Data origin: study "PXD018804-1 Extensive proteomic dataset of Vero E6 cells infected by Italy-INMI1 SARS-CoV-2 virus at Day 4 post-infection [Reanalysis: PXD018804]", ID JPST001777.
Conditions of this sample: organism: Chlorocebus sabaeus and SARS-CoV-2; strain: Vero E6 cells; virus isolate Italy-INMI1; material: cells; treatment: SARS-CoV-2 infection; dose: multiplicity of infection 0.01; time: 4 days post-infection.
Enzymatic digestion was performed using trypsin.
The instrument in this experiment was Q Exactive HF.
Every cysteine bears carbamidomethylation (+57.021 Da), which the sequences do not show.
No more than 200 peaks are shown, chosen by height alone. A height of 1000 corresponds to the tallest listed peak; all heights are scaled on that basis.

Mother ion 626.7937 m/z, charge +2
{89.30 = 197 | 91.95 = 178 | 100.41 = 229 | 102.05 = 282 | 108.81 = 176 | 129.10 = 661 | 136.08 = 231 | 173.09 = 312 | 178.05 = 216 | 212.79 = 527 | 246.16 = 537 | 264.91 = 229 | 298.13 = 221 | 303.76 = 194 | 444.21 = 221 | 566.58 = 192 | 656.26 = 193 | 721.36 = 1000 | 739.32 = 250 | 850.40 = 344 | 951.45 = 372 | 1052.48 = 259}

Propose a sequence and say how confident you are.
EATTEFNVDAR (high)

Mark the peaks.
721.36 = y6, 246.16 = y2, 951.45 = y8, 850.40 = y7, 173.09 = a2, 102.05 = a1, 1052.48 = y9